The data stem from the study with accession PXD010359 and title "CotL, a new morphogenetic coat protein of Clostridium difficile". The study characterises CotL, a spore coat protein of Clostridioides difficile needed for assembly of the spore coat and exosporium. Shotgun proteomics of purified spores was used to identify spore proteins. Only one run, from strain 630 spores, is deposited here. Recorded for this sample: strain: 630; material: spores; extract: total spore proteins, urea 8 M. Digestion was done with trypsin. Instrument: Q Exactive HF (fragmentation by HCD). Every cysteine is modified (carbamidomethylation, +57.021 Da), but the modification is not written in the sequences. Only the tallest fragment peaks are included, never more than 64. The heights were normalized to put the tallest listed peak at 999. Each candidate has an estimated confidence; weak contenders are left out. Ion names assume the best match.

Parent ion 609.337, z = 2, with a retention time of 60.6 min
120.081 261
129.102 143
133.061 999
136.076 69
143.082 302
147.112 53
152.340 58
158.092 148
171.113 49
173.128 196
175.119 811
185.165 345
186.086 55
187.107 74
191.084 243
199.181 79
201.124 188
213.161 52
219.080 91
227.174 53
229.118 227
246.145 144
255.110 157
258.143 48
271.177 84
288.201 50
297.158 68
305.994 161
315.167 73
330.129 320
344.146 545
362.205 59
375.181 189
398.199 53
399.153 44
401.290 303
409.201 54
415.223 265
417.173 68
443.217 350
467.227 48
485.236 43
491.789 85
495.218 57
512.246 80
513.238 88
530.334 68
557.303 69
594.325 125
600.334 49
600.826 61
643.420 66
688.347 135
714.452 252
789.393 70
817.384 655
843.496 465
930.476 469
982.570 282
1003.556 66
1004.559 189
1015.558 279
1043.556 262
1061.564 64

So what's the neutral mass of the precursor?
(m/z − 1.00728) × 2 = 1216.659 Da.

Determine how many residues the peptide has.
Length: 10 residues.

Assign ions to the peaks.
m/z 175.119: y1+
m/z 288.201: y2+
m/z 401.290: y3+
m/z 530.334: y4+
m/z 643.420: y5+
m/z 714.452: y6+
m/z 843.496: y7+
m/z 219.080: b2+
m/z 375.181: b3+
m/z 688.347: b6+
m/z 817.384: b7+
m/z 409.201: b7++
m/z 930.476: b8+
m/z 1043.556: b9+
m/z 158.092: y1-NH3+
m/z 271.177: y2-NH3+
m/z 982.570: y8-NH3+
m/z 491.789: y8-NH3++
m/z 557.303: y9-NH3++
m/z 191.084: a2+
m/z 789.393: a7+
m/z 1015.558: a9+
m/z 600.334: p-H2O++
m/z 600.826: p-NH3++
m/z 199.181: int(LL-CO)
m/z 227.174: int(LL)
m/z 443.217: int(EALE)

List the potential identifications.
SMREALELLR
Chance of being right: 0.99

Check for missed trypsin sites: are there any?
Count: 1. Location: after R3.

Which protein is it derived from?
Spore coat protein CotA (cotA, Q186G8), residues 57 to 66.